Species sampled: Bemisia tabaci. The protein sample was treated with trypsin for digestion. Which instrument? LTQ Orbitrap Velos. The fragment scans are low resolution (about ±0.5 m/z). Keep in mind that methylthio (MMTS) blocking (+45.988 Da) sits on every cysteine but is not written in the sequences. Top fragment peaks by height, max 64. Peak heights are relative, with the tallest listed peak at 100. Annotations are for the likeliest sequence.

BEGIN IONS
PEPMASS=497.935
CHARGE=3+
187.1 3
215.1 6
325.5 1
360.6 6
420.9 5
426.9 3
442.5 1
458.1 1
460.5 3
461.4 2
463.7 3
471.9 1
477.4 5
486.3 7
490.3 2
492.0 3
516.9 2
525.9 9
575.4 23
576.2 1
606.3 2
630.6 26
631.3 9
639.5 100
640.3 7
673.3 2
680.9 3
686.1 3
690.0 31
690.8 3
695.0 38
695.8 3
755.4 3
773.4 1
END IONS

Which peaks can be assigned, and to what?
{"639.5": "y11++", "690.0": "y12++", "630.6": "y11-H2O++", "575.4": "y10++", "525.9": "y9++", "215.1": "b2", "477.4": "y4", "680.9": "y12-H2O++", "187.1": "a2", "755.4": "b7-H2O", "606.3": "y5", "773.4": "b7"}

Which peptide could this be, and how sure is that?
* LTQVESDLETTKK (secure)

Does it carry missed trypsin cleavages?
1 left uncut: after K12.

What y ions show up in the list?
y4, y5, y9, y10, y11 and y12.

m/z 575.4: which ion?
The ion at m/z 575.4 is y10++, corresponding to the last 10 residues (VESDLETTKK), charge 2+.